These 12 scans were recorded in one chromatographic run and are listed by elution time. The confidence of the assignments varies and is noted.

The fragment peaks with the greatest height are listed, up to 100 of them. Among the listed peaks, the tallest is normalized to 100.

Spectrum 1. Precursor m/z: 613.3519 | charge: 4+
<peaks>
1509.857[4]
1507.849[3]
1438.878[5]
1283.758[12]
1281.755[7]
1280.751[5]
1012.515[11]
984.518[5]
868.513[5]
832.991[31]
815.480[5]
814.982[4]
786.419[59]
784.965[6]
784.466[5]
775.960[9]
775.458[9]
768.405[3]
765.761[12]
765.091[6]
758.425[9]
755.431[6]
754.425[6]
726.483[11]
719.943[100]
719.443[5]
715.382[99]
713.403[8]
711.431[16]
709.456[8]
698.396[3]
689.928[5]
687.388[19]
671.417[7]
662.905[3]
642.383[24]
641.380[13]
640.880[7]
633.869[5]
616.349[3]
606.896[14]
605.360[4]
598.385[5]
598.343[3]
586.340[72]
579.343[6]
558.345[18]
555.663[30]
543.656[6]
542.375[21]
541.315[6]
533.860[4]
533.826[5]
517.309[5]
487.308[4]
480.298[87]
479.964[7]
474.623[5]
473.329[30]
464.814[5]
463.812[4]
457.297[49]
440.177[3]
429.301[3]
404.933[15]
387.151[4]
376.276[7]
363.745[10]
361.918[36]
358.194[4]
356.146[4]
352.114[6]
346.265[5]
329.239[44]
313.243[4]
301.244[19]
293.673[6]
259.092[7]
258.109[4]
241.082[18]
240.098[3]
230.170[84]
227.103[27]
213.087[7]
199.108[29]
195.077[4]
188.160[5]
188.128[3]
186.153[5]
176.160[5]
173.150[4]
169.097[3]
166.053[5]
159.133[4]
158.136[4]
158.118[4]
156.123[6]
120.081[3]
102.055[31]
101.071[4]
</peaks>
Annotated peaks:
y1	376.276
y2	473.329
y4	726.483
y4²⁺	363.745
y5²⁺	542.375
y5³⁺	361.918
y6²⁺	606.896
y6³⁺	404.933
y7²⁺	671.417
y8	1438.878
y8²⁺	719.943
y8³⁺	480.298
y9²⁺	784.466
y10²⁺	832.991
y10³⁺	555.663
y11²⁺	868.513
y11³⁺	579.343
b1	329.239
b2	457.297
b3	586.340
b4	715.382
b5	786.419
b7	1012.515
y4-NH3	709.456
y5-NH3²⁺	533.860
y6-NH3²⁺	598.385
y7-NH3²⁺	662.905
y8-NH3²⁺	711.431
y9-H2O²⁺	775.458
b5-H2O	768.405
a1	301.244
a2	429.301
a3	558.345
a4	687.388
a5	758.425
a7	984.518
internal AP	169.097
internal PE-CO	199.108
internal PE	227.103
internal QE-H2O	240.098
internal EE-H2O	241.082
internal QE	258.109
internal EE	259.092
internal EPE	356.146
internal QEE	387.151
internal EK[TMT6plex]	487.308
internal EEK[TMT6plex]-H2O	598.343
internal EEK[TMT6plex]	616.349
internal PEEK[TMT6plex]	713.403
imm Q	101.071
imm E	102.055
whole tag	230.170
y9-H2O²⁺ 13C	775.960
y9²⁺ 13C	784.965
Best candidate: [TMT6plex]-VQEEAPEPEEK[TMT6plex]PRPK[TMT6plex] (prob. 0.99)

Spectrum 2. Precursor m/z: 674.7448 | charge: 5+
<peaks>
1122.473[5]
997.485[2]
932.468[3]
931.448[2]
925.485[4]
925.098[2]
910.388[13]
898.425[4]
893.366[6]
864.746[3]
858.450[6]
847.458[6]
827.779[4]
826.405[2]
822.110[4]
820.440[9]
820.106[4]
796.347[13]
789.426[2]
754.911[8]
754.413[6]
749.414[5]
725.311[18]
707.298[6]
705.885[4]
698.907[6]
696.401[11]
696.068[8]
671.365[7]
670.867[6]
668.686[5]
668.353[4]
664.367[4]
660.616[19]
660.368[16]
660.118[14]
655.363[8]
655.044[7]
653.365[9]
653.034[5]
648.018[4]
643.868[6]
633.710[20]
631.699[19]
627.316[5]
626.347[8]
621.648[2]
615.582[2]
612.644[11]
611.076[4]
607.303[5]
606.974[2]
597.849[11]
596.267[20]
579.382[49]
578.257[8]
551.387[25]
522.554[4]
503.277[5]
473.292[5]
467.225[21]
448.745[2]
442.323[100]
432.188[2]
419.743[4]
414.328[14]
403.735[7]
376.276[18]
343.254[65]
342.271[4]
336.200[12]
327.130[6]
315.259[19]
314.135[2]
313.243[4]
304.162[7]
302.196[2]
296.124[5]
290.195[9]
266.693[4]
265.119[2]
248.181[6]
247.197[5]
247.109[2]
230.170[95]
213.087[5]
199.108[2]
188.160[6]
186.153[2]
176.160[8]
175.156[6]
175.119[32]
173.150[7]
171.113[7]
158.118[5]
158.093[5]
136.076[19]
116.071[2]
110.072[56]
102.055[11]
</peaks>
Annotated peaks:
y1	175.119
y2	304.162
y3	467.225
y4	596.267
y5	725.311
y6	796.347
y7	910.388
y9	1122.473
b1	343.254
b2	442.323
b3	579.382
b3²⁺	290.195
b12³⁺	696.068
b13³⁺	749.414
b15³⁺	820.106
y1-NH3	158.093
y4-H2O	578.257
y5-H2O	707.298
y7-NH3	893.366
a1	315.259
a2	414.328
a3	551.387
internal PT-CO	171.113
internal PT	199.108
internal PD	213.087
internal PTD-H2O	296.124
internal PTD	314.135
internal PDN	327.130
internal DK[TMT6plex]	473.292
imm E	102.055
imm H	110.072
imm Y	136.076
whole tag	230.170
b12³⁺ 13C	696.401
b15³⁺ 13C	820.440
Best candidate: [TMT6plex]-LVHPTDK[TMT6plex]YSNK[TMT6plex]DC[Carbamidomethyl]PDNAEEYER selected as M+2 (prob. 0.98)

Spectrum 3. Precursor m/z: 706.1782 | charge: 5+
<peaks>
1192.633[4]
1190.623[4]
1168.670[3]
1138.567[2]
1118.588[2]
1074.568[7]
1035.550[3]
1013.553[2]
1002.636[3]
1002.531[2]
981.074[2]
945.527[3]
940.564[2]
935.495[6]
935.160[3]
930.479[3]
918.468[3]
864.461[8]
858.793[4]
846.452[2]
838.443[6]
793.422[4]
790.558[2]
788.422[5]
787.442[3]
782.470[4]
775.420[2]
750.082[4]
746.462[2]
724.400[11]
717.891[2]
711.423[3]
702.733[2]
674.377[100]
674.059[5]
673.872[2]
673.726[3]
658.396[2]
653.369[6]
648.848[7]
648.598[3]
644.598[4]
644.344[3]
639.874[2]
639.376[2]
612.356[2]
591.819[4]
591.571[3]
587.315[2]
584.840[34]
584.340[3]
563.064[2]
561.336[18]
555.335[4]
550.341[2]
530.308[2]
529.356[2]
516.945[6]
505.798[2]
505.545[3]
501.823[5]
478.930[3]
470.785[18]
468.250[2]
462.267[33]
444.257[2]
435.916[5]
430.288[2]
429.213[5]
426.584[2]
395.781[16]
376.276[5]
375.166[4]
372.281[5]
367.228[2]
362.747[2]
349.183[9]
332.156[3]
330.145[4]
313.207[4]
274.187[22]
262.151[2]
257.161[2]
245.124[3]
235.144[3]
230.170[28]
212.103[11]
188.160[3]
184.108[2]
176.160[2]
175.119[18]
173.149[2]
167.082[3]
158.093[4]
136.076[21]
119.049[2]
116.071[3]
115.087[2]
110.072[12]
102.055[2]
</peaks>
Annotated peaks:
y1	175.119
y2	262.151
y3	349.183
y4	462.267
y5	561.336
y6	724.400
y7	838.443
y8	935.495
y8²⁺	468.250
b1	367.228
b2²⁺	362.747
b4	940.564
b4²⁺	470.785
b6	1168.670
b6²⁺	584.840
b7²⁺	653.369
b7³⁺	435.916
b8²⁺	717.891
b8³⁺	478.930
b9³⁺	516.945
b11³⁺	673.726
b14³⁺	750.082
b15³⁺	788.422
b17³⁺	864.461
y1-NH3	158.093
y2-NH3	245.124
y3-NH3	332.156
y4-H2O	444.257
y8-NH3	918.468
internal PN-CO	184.108
internal PN	212.103
internal PNY	375.166
internal PNYVL	587.315
imm E	102.055
imm H	110.072
imm Y	136.076
whole tag	230.170
b11³⁺ 13C	674.059
Best candidate: [TMT6plex]-HK[TMT6plex]TDLN[Deamidated]HENLK[TMT6plex]GGDDLDPNYVLSSR selected as M+1 (prob. 0.90)

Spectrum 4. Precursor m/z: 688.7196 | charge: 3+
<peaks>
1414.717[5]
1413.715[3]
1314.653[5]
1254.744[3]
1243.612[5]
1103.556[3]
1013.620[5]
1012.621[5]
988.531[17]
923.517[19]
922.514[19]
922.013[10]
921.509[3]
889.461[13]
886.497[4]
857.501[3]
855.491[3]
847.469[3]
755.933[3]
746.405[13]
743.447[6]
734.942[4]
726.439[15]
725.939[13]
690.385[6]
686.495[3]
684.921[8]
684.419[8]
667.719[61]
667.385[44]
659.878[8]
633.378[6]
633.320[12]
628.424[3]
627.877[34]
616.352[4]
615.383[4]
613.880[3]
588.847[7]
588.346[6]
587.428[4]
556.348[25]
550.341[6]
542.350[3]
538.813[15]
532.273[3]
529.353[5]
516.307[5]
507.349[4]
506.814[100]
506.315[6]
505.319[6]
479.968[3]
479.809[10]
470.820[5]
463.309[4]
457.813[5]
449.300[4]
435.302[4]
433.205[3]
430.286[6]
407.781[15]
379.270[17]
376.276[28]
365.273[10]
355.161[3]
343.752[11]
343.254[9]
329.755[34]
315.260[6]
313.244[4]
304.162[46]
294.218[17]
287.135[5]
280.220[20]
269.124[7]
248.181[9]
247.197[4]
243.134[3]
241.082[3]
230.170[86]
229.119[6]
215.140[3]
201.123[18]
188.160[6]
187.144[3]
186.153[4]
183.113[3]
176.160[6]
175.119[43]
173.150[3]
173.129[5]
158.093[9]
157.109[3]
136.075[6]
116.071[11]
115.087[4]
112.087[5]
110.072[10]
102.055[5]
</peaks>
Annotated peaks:
y1	175.119
y2	304.162
y3	433.205
y4	532.273
y5	633.320
y6	746.405
y7	889.461
y8	988.531
y9	1103.556
b1	587.428
b1²⁺	294.218
b2	686.495
b2²⁺	343.752
b3²⁺	379.270
b4²⁺	407.781
b6²⁺	538.813
b7²⁺	588.346
b8²⁺	659.878
y1-H2O	157.109
y1-NH3	158.093
y2-NH3	287.135
y11-CH4SO	1243.612
y12-CH4SO	1314.653
y13-CH4SO	1413.715
b6-CH4SO	1012.621
b8-CH4SO	1254.744
p-CH4SO³⁺	667.385
imm E	102.055
imm R-NH3	112.087
whole tag	230.170
b7²⁺ 13C	588.847
p-CH4SO³⁺ 13C	667.719
b6-CH4SO 13C	1013.620
y13-CH4SO 13C	1414.717
Best candidate: [TMT6plex]-K[TMT6plex]VAGM[Oxidation]DVE[Methyl]LTVEER (prob. 0.90)

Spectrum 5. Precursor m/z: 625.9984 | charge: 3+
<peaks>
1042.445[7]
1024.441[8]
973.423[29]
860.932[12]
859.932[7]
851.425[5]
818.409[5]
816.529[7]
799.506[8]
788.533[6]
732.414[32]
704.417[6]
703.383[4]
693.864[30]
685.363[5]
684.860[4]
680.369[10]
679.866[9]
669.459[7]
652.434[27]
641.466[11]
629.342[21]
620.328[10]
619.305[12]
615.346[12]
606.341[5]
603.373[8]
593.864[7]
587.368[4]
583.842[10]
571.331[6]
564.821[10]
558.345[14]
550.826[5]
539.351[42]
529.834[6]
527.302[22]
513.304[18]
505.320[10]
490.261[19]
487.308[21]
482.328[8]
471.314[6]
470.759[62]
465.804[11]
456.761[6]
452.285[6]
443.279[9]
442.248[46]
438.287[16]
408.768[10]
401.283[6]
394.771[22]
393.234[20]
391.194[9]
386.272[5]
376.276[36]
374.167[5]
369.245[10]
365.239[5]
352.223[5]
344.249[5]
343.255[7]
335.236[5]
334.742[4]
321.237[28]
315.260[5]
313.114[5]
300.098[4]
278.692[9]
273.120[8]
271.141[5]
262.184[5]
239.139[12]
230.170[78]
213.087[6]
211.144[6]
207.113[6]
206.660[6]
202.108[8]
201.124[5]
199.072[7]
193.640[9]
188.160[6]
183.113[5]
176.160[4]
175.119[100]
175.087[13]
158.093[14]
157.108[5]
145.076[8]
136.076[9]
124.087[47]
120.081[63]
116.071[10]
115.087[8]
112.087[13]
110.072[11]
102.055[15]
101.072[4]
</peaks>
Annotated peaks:
y1	175.119
y3	391.194
y4	490.261
y5	619.305
y8	973.423
b1	386.272
b1²⁺	193.640
b3²⁺	278.692
b4	669.459
b4²⁺	335.236
b5	816.529
b5²⁺	408.768
b6²⁺	452.285
b8²⁺	564.821
b9²⁺	629.342
b10²⁺	693.864
y1-H2O	157.108
y1-NH3	158.093
y2-NH3	273.120
y3-NH3	374.167
y9-H2O	1042.445
b2-NH3	482.328
b3-NH3	539.351
b4-NH3	652.434
b5-NH3	799.506
b6-H2O²⁺	443.279
b10-H2O²⁺	684.860
a4	641.466
a5	788.533
p-NH3³⁺	620.328
internal SE[Dehydrated]N	313.114
imm E	102.055
imm R-NH3	112.087
imm F	120.081
whole tag	230.170
b10-H2O²⁺ 13C	685.363
Best candidate: [TMT6plex]-RIGIFSE[Dehydrated]NEEVTDR (prob. 0.55); or [TMT6plex]-RIGIFS[Dehydrated]ENEEVTDR (prob. 0.20); or [TMT6plex]-RIGIFSENE[Dehydrated]EVTDR (prob. 0.10)
Positional isomers that this scan does not fully resolve.

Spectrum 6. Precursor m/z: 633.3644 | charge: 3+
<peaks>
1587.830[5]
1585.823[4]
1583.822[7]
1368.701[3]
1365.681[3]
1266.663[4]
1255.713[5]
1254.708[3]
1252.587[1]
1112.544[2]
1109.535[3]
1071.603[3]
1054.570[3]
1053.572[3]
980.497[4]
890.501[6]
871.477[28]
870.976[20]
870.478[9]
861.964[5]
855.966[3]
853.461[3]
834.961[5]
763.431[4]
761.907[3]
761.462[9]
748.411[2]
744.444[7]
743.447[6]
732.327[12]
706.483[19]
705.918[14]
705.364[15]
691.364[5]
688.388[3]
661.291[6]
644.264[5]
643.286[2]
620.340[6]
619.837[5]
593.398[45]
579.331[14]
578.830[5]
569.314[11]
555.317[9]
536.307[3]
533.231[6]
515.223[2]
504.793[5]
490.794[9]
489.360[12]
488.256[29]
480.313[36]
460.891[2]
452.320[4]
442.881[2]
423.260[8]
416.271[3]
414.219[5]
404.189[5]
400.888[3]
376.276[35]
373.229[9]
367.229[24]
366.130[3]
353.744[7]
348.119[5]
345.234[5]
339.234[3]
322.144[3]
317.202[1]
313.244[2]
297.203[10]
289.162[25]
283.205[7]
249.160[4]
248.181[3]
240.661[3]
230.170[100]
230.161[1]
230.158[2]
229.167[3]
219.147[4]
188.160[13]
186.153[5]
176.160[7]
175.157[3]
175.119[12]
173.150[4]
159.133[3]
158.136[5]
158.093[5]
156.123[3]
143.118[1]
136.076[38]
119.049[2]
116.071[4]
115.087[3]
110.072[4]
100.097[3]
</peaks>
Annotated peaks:
y1	376.276
y2	489.360
y4	761.462
y5	890.501
y6	1053.572
y7²⁺	705.918
y8²⁺	763.431
b1	373.229
b2	488.256
b3²⁺	423.260
b4²⁺	504.793
b5²⁺	569.314
b6	1266.663
b7²⁺	705.364
b8²⁺	761.907
y4-H2O	743.447
a1	345.234
imm Y	136.076
whole tag	230.170
y6 13C	1054.570
Best candidate: [TMT6plex]-E[Methyl]DK[TMT6plex]YEEE[Methyl]IK[TMT6plex] (prob. 0.80); or [TMT6plex]-E[Methyl]DK[TMT6plex]YEE[Methyl]EIK[TMT6plex] (prob. 0.10)
Positional isomers that this scan does not fully resolve.

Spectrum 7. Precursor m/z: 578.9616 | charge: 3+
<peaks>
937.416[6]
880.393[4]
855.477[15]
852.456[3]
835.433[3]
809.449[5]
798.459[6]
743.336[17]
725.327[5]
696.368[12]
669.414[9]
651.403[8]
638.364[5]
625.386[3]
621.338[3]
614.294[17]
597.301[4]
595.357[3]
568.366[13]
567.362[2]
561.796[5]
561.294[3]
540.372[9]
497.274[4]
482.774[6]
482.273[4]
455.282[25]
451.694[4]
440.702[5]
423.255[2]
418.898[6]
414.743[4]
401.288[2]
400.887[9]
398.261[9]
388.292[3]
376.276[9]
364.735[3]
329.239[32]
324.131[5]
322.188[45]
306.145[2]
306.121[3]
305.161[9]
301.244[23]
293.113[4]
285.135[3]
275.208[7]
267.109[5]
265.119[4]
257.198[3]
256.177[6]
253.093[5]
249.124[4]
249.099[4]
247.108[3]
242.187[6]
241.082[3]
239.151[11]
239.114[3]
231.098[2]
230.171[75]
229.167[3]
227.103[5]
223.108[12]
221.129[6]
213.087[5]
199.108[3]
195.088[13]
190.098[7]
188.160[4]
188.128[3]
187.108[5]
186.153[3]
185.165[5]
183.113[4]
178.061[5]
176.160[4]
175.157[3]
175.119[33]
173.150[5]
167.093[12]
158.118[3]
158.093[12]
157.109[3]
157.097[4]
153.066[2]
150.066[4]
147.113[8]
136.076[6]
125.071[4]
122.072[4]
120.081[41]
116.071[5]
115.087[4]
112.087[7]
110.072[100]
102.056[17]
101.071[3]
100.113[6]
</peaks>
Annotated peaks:
y1	175.119
y2	322.188
y4	614.294
y5	743.336
y6	880.393
y6²⁺	440.702
y7	937.416
b1	329.239
b2	398.261
b3	455.282
b4	568.366
b5	669.414
b6	798.459
b7	855.477
b9²⁺	561.294
y1-H2O	157.109
y1-NH3	158.093
y2-NH3	305.161
y5-H2O	725.327
b5-H2O	651.403
a1	301.244
a4	540.372
internal GH-CO	167.093
internal GH	195.088
internal TE-H2O	213.087
internal TE	231.098
internal HE-CO	239.114
internal HE-H2O	249.099
internal EY-CO	265.119
internal HE	267.109
internal EY	293.113
internal EGH-H2O	306.121
internal EGH	324.131
imm E	102.056
imm H	110.072
imm R-NH3	112.087
imm F	120.081
imm Y	136.076
whole tag	230.171
Best candidate: [TMT6plex]-VS[Dehydrated]GLTEGHEYEFR (prob. 0.90)

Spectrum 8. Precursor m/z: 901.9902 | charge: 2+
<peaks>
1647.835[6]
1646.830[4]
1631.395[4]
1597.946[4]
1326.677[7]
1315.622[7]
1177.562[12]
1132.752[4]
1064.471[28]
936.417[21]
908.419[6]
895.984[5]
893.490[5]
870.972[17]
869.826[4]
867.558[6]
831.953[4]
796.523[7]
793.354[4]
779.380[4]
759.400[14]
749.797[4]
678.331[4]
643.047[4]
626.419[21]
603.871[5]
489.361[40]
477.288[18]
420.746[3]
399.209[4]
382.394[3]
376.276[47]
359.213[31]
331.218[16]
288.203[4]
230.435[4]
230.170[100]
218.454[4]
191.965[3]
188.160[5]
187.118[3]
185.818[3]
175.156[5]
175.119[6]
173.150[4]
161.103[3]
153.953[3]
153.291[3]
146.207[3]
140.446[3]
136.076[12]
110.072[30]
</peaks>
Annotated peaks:
y1	376.276
y2	489.361
y3	626.419
y5	796.523
y6	867.558
b1	359.213
b3	678.331
b5	936.417
b7	1064.471
b8	1177.562
a1	331.218
a5	908.419
imm H	110.072
whole tag	230.170
Best candidate: [TMT6plex]-ETW[Dioxidation]EEAGLHLK[TMT6plex] (prob. 0.90)

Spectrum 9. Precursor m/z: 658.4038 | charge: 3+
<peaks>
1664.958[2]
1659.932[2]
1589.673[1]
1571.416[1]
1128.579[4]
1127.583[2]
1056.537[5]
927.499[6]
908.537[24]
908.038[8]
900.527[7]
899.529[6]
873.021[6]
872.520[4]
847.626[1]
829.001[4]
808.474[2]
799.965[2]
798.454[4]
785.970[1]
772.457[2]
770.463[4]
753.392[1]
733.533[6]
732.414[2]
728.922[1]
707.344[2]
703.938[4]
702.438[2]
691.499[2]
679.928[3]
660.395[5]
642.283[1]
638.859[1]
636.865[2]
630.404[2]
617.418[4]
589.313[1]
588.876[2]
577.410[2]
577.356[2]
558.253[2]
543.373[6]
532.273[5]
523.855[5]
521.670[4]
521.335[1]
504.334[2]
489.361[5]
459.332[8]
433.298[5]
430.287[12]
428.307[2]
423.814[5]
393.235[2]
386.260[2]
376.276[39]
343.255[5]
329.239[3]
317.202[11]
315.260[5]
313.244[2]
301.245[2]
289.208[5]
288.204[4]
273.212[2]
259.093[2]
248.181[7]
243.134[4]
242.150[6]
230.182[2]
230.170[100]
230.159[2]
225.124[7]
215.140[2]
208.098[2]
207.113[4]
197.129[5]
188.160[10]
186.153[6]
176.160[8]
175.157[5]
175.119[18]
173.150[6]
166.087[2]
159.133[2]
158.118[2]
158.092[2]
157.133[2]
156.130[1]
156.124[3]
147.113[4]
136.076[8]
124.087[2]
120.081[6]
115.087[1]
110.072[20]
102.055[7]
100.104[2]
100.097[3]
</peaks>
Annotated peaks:
y1	376.276
y2	733.533
y3²⁺	423.814
y4²⁺	459.332
y5²⁺	523.855
y10²⁺	772.457
y11²⁺	829.001
b1	317.202
b2	430.287
b3	543.373
b6	798.454
b7	927.499
b8	1056.537
b9	1127.583
a1	289.208
a6	770.463
imm E	102.055
whole tag	230.170
Best candidate: [TMT6plex]-SLLD[Dehydrated]ASEEAIK[TMT6plex]K[TMT6plex] (prob. 0.60); or [TMT6plex]-SLLDAS[Dehydrated]EEAIK[TMT6plex]K[TMT6plex] (prob. 0.25); or [TMT6plex]-SLLDASE[Dehydrated]EAIK[TMT6plex]K[TMT6plex] (prob. 0.05)
Positional isomers that this scan does not fully resolve.

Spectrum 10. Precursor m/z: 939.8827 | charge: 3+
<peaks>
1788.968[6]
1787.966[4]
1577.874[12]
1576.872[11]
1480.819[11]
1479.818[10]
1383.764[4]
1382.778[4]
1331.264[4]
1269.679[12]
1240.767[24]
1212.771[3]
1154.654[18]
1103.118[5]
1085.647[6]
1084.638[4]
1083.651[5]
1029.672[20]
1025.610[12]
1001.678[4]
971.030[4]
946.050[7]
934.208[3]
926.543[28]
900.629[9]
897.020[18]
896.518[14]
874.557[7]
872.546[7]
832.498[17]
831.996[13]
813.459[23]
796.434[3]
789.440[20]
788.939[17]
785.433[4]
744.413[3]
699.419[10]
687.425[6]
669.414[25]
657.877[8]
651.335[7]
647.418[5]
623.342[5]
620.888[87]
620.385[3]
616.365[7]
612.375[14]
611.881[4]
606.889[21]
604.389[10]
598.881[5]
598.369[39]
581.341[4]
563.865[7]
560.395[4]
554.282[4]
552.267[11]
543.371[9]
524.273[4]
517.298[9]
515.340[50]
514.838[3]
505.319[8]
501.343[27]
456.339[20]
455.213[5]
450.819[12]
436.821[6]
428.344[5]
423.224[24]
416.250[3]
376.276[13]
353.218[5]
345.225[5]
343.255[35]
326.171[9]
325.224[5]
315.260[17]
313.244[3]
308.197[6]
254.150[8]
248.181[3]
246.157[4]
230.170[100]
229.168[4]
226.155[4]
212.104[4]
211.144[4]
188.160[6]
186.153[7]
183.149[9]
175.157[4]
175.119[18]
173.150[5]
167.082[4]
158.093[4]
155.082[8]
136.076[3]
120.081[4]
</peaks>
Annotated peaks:
y1	175.119
y2	246.157
y3	345.225
y6	598.369
y7	699.419
y8	813.459
y9	926.543
y10	1025.610
y11	1154.654
y12	1269.679
y13	1382.778
y14	1479.818
y15	1576.872
y15²⁺	788.939
y17	1787.966
b1	343.255
b2	456.339
b3	543.371
b4	900.629
b4²⁺	450.819
b5	1029.672
b5²⁺	515.340
b6²⁺	563.865
b7	1240.767
b7²⁺	620.888
b8²⁺	669.414
b11²⁺	831.996
b12²⁺	896.518
b13²⁺	946.050
y1-NH3	158.093
y6-NH3	581.341
y8-NH3	796.434
b7-H2O²⁺	611.881
b7-NH3²⁺	612.375
a1	315.260
a2	428.344
a5	1001.678
a7	1212.771
internal PG	155.082
internal PI-CO	183.149
internal PI	211.144
internal PN	212.104
internal PGV	254.150
internal PPI	308.197
internal PID	326.171
internal PGVV	353.218
internal PPID	423.224
internal PIDE	455.213
internal PPIDE	552.267
internal PIDEV	554.282
internal PPIDEV	651.335
internal LSK[TMT6plex]E	687.425
whole tag	230.170
y15²⁺ 13C	789.440
b11²⁺ 13C	832.498
b12²⁺ 13C	897.020
y14 13C	1480.819
y15 13C	1577.874
y17 13C	1788.968
Best candidate: [TMT6plex]-LLSK[TMT6plex]EPNPPIDEVINTPGVVAR selected as M+1 (prob. 0.99)

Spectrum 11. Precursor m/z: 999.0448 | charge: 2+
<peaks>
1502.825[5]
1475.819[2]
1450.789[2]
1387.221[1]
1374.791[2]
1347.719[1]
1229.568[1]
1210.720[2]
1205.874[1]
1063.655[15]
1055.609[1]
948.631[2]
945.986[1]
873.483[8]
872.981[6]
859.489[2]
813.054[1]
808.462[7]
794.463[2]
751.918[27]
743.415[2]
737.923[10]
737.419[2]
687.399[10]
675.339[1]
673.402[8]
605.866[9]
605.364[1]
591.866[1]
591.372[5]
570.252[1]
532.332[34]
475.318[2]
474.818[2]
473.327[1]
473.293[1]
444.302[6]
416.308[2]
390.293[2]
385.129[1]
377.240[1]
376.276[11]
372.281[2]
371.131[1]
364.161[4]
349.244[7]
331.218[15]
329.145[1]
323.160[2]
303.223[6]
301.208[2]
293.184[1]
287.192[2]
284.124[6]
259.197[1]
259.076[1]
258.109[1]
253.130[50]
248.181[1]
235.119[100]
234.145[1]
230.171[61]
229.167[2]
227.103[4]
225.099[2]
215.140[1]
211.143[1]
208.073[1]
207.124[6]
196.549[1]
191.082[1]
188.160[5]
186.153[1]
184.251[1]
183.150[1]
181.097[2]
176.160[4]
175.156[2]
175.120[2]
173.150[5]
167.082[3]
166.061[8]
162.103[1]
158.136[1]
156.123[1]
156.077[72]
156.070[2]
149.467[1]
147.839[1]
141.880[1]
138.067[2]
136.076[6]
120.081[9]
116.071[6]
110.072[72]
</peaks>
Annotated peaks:
y1	156.077
y2	253.130
b1	331.218
b2	444.302
b3	591.372
b4	948.631
b5	1063.655
b6	1210.720
b6²⁺	605.866
b7²⁺	687.399
b8	1502.825
b8²⁺	751.918
b9²⁺	808.462
b10²⁺	872.981
y1-H2O	138.067
y2-H2O	235.119
y3-H2O	364.161
a1	303.223
a2	416.308
internal EP	227.103
internal K[TMT6plex]D	473.293
imm H	110.072
imm F	120.081
imm Y	136.076
whole tag	230.171
b10²⁺ 13C	873.483
Best candidate: [TMT6plex]-TIFK[TMT6plex]DFYELEPH (prob. 0.99)

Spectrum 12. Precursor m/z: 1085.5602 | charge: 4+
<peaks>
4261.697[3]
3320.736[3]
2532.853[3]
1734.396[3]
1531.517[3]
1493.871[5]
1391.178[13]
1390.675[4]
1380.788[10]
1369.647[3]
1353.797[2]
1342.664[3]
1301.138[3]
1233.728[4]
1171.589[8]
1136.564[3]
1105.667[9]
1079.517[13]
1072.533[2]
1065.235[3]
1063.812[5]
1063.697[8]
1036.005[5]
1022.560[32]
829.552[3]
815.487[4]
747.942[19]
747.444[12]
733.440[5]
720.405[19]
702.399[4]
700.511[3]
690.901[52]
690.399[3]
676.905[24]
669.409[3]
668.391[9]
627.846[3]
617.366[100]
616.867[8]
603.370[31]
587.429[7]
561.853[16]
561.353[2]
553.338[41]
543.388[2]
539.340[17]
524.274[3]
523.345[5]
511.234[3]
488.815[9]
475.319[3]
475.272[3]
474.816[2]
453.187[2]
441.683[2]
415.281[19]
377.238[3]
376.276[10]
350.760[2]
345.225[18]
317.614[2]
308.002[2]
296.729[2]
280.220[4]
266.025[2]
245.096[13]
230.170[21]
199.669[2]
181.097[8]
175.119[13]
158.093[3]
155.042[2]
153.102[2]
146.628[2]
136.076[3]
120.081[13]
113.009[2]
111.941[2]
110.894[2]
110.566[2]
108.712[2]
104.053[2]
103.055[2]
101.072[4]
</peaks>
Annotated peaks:
y1	175.119
y3	345.225
y6	720.405
y12	1369.647
y16²⁺	1036.005
y17²⁺	1079.517
y21²⁺	1301.138
b1	587.429
b2	700.511
b2²⁺	350.760
b3	829.552
b3²⁺	415.281
b4²⁺	488.815
b5	1105.667
b5²⁺	553.338
b6	1233.728
b6²⁺	617.366
b7	1380.788
b7²⁺	690.901
b8	1493.871
b8²⁺	747.444
y1-NH3	158.093
y6-H2O	702.399
internal PM[Oxidation]	245.096
imm Q	101.072
imm M	104.053
imm F	120.081
imm Y	136.076
whole tag	230.170
b8²⁺ 13C	747.942
Best candidate: [TMT6plex]-K[TMT6plex]IEFEQFLPM[Oxidation]MQAISN[Deamidated]NK[TMT6plex]DQGGYEDFVEGLR selected as M+1 (prob. 0.90)

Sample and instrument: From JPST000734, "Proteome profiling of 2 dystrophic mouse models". The sample under study is from Mus musculus. Recorded for this sample: strain: C57BL/6 background; material: tibialis anterior muscle; health: mixed: healthy and Duchenne muscular dystrophy models; time: 16 weeks of age; multiplexed genotypes: wild type, mdx, mdx52 (3 mice each); fraction: IEF fraction 66. Digestion protease: trypsin. Fragment spectra were generated by HCD and measured on Q Exactive.